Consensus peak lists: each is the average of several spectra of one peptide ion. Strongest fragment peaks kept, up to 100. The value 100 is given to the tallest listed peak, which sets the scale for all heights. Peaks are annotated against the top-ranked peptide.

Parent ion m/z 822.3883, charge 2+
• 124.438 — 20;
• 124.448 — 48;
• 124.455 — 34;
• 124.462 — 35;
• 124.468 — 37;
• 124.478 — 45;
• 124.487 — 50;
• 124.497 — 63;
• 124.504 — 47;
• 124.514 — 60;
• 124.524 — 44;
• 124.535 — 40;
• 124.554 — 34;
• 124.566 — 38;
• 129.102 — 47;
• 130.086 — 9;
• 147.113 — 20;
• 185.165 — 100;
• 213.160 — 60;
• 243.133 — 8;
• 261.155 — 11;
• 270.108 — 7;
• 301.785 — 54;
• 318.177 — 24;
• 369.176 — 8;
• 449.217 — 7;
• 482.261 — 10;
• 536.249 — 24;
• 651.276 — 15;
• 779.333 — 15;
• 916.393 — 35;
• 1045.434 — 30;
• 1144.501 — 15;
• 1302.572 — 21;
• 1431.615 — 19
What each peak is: 147.113: y1+ +K | 261.155: y2+ +N | 318.177: y3+ +G | 449.217: y4+ +M | 536.249: y5+ +S | 651.276: y6+ +D | 779.333: y7+ +Q | 916.393: y8+ +H | 1045.434: y9+ +E | 1144.501: y10+ +V | 1302.572: y12+ +GT | 1431.615: y13+ +E | 213.160: b2+ +VL | 129.102: y1-H2O+ | 130.086: y1-NH3+ | 482.261: b5-H2O+ | 185.165: a2+
What it could be: {"VLEGTVEHQDSMGNK": "high"}
Modified residues: none
Chemical formula: C67H110N20O26S
Matched intensity: 41%
Bond coverage: 12 of 14
Organism: Escherichia coli
Residues whose order the peaks leave open: V1-L2, G4-T5

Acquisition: Sample organism: Escherichia coli. Fragmentation was carried out by HCD.